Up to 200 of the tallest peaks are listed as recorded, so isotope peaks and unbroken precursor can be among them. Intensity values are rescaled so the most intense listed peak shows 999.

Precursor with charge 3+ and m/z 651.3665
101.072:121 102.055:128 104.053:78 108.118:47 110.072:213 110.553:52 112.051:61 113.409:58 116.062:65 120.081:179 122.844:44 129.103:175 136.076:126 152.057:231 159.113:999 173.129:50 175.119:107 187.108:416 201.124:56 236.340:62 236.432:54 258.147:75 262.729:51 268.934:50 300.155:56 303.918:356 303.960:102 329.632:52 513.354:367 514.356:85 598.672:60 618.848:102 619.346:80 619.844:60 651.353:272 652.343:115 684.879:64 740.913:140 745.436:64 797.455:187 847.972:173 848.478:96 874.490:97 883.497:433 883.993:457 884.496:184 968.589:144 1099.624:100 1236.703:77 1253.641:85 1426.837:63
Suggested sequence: SVATLLMHMLQVDPLKR
Assignment confidence: high, 99%
Mods: none; Monoisotopic mass: 1951.0747 Da; Precursor mass error: +1.5 ppm; Explained intensity: 63%; Bonds covered: 9 of 16; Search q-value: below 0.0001; Protein's organism: Mus musculus; Measured neutral mass: 1951.078 Da; Residues the ladder does not order: S1-V2, L6-M7, L10-D13, P14-K16
Fragment ions: 101.072 is imm(Q), 104.053 is imm(M), 110.072 is imm(H), 159.113 is a2, 175.119 is y1, 187.108 is b2, 258.147 is b3, 513.354 is y4, 514.356 is y4 M+1, 618.848 is y10 2+, 619.346 is y10 2+ M+1, 619.844 is y10 2+ M+2, 740.913 is y12 2+, 797.455 is y13 2+, 847.972 is y14 2+, 848.478 is y14 2+ M+1, 874.490 is y15-H2O 2+, 883.497 is y15 2+, 883.993 is y15 2+ M+1, 884.496 is y15 2+ M+2, 968.589 is y8, 1099.624 is y9, 1236.703 is y10

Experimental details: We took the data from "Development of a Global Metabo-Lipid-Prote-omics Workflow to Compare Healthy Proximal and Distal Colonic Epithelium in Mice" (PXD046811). The material is from Mus musculus. Recorded for this sample: genotype: wild type; health: healthy. Peptides were produced with trypsin as the protease. The measurements used Q Exactive HF-X as the mass spectrometer and HCD for fragmentation.